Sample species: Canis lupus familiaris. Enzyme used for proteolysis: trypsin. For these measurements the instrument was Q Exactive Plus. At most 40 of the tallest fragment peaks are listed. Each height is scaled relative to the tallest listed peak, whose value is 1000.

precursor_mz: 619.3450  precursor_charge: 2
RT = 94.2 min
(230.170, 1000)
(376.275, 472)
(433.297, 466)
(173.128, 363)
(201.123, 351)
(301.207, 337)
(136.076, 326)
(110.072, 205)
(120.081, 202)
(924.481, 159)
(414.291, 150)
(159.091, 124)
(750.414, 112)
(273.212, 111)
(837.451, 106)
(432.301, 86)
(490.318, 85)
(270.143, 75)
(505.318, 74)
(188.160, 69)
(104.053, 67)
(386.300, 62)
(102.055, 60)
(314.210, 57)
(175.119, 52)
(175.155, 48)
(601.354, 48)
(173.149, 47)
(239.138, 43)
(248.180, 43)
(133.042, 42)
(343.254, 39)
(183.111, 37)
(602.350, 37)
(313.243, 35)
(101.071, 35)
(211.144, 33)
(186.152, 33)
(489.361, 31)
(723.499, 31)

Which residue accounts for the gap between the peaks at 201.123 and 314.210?
Observed 113.087, residue mass 113.084, matched to leucine or isoleucine (L/I).

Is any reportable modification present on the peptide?
Yes. Modification entry: a TMT 6/10/11-plex tag on K9.

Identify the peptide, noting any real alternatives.
SLISSMWGK(+229.16)
Confidence: secure, 99%
Next best: none

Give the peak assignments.
104.053 (M immonium), 159.091 (W immonium), 173.128 (a2), 183.111 (b2-H2O), 201.123 (b2), 230.170 (intact tag), 314.210 (b3), 376.275 (y1), 433.297 (y2), 602.350 (y3-NH3), 750.414 (y4), 837.451 (y5), 924.481 (y6)

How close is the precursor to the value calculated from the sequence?
Calculated m/z 619.3442 implies an error of +1.2 ppm.

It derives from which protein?
Globin A1 (GLNA1, A0A1K0FUG1), residues 10 to 18 (not unique: other genes encoding it, 1).

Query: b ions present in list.
b2 and b3.